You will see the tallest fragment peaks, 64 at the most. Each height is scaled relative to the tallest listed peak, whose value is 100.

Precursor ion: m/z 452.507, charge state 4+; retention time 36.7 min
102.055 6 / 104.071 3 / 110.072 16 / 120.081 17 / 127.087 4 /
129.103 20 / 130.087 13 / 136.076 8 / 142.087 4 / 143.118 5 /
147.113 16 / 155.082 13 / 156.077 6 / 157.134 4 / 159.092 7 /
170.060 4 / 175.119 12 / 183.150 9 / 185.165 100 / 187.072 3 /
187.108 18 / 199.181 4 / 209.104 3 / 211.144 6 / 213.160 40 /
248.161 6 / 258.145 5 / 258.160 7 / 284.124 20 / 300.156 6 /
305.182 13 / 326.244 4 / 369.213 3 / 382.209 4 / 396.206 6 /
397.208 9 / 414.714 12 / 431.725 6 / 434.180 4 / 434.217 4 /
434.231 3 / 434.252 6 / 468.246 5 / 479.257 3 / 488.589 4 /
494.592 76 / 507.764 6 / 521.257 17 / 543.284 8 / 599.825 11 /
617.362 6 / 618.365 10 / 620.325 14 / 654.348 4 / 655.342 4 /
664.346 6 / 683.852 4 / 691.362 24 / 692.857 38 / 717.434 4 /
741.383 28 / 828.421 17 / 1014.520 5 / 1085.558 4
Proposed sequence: LVLPGELAK(+58.01)HAVSEGTK
Estimated confidence: likely
Alternative assignments: -
Precursor neutral mass: 1805.999 Da
Interpreted peaks: imm(E) at 102.055, imm(H) at 110.072, PG-CO internal at 127.087, y1-H2O+ at 129.103, y1-NH3+ at 130.087, y1+ at 147.113, PG internal at 155.082, LP-CO internal at 183.150, a2+ at 185.165, GE internal at 187.072, VS internal at 187.108, y4-NH3++ at 209.104, LP internal at 211.144, b2+ at 213.160, y2+ at 248.161, AK(+58.01) internal at 258.145, PGE internal at 284.124, GEL internal at 300.156, y3+ at 305.182, b3+ at 326.244, LPGE internal at 397.208, y8++ at 414.714, PGELA internal at 468.246, y14+++ at 494.592, y9++ at 507.764, y5+ at 521.257, y10++ at 543.284, y11++ at 599.825, y6+ at 620.325, PGELAK(+58.01) internal at 654.348, y12-H2O++ at 655.342, y12++ at 664.346, y13-H2O++ at 683.852, y7+ at 691.362, y13++ at 692.857, y14++ at 741.383, y8+ at 828.421, y9+ at 1014.520, y10+ at 1085.558

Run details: Recorded for this sample: material: painting ground layer (canvas). Enzyme: trypsin. The instrument in this experiment was Q Exactive HF; ions were fragmented by HCD.